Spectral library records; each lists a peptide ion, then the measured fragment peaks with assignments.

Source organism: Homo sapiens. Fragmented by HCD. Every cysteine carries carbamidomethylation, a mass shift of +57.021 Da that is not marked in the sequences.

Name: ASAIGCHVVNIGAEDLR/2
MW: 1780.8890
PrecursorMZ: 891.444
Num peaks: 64
110.071 10 Imm-H
120.081 37
133.061 5
136.075 11
142.123 5
157.133 4
158.092 4 y1-NH3
175.118 44 y1
183.149 13
185.128 8
187.144 14
200.139 11
202.081 7
211.143 12
213.086 15
215.138 15
216.098 9
217.133 19
228.133 17
230.113 100 b3
242.149 5 AIG internal
245.128 40
280.165 4
288.202 64 y2
305.162 7
312.155 9
330.168 8
330.217 4
355.121 10
358.212 32
367.234 7
425.240 4
443.249 11
459.260 8
471.294 14
496.275 8
514.284 8
515.296 11
516.299 12
572.347 8
591.826 15
599.357 8
660.324 26 y6
728.402 8
773.422 11
776.888 4
825.426 4
855.931 4 y16++
856.428 7 y16++ iso1
887.455 24 y8
889.490 50
893.469 17
934.962 5
936.483 4
986.522 28 y9
991.978 9
992.494 4
1049.052 6
1069.559 14
1085.583 21 y10
1086.600 14
1222.658 8 y11
1382.680 4 y12
1439.720 15
Est. probability: 0.90

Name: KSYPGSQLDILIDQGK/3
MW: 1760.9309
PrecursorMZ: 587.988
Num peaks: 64
110.073 5
129.067 5
129.103 16 y1-H2O
136.077 8 Imm-Y
147.114 5 y1
199.182 19 IL-CO internal
201.125 14 LD-CO internal
204.136 20 y2
216.099 5 SQ internal
216.135 4 b2
227.177 10 IL internal
229.120 19 LD internal
244.095 6 DQ internal
247.146 5
301.652 6 b6-H2O++
310.664 5
314.185 14 y3-H2O
315.167 25 y3-NH3
332.195 36 y3
336.672 9
342.207 13 LDI internal
357.180 9 QLD internal
361.191 8 b3-H2O
365.682 5 b7-H2O++
370.175 15 PGSQ internal
379.200 23 b3
394.507 5
430.197 7 y4-NH3
447.222 67 y4
460.254 14
483.258 5 PGSQL internal
527.278 5
533.279 11 b5
535.783 6
560.308 100 y5
575.283 11
580.276 5
581.267 5
591.257 11
598.288 42 PGSQLD internal
602.295 12 b6-H2O
619.325 9
620.309 12 b6
637.336 9
647.797 11
648.301 13
672.335 20
673.395 93 y6
697.332 17
711.375 5
712.356 5
730.354 11 b7-H2O
743.367 5
748.367 42 b7
761.353 6
786.477 29 y7
861.450 6 b8
901.506 38 y8
959.458 6 b9-NH3
976.479 77 b9
1014.584 10 y9
1015.601 5
1070.551 5
1089.564 25 b10
Est. probability: 0.99